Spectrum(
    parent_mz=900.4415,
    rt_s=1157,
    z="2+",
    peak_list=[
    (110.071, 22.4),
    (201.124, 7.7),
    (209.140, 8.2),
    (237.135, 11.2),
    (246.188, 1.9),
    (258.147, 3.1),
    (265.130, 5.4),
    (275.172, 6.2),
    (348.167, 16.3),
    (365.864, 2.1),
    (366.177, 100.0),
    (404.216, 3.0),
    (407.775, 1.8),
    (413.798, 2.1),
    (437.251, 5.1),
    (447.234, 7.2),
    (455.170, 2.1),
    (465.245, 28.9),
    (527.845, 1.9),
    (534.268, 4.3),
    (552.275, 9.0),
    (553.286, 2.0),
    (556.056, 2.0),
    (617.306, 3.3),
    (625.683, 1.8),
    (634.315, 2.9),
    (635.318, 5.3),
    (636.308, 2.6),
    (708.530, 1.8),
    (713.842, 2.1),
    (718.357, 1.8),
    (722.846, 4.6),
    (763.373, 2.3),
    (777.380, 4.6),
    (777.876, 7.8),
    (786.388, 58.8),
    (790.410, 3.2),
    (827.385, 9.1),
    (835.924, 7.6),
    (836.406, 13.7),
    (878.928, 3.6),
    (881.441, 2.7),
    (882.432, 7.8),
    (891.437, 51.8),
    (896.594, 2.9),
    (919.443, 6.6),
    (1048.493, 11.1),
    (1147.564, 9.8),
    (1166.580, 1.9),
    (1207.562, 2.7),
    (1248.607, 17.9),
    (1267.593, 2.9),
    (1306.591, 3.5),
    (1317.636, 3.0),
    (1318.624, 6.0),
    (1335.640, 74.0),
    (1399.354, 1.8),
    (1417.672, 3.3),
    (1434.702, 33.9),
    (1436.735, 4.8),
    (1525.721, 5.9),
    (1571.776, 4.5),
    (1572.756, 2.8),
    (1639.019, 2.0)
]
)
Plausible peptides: {"EVHVSTVEERTEEQK": "99%"}
PTMs: none | Elemental formula: C74H122N22O30 | Calculated mass: 1798.8697 Da | Bonds covered: 13 of 14 | Observed mass: 1798.868 Da
Peak assignments: 275.172 [y2] | 404.216 [y3] | 634.315 [y5] | 790.410 [y6] | 919.443 [y7] | 1048.493 [y8] | 1147.564 [y9] | 1248.607 [y10] | 1335.640 [y11] | 1434.702 [y12] | 1571.776 [y13] | 786.388 [y13 2+] | 835.924 [y14 2+] | 366.177 [b3] | 465.245 [b4] | 552.275 [b5] | 881.441 [b8] | 1166.580 [b10] | 1525.721 [b13] | 763.373 [b13 2+] | 827.385 [b14 2+] | 258.147 [y2-NH3] | 1317.636 [y11-H2O] | 1318.624 [y11-NH3] | 1417.672 [y12-NH3] | 777.380 [y13-H2O 2+] | 777.876 [y13-NH3 2+] | 348.167 [b3-H2O] | 447.234 [b4-H2O] | 534.268 [b5-H2O] | 635.318 [b6-H2O] | 201.124 [a2] | 437.251 [a4] | 891.437 [parent-H2O 2+] | 209.140 [int VH-CO] | 237.135 [int VH] | 110.071 [H immonium]

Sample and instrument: Derived from Homo sapiens. The fragmentation method was HCD.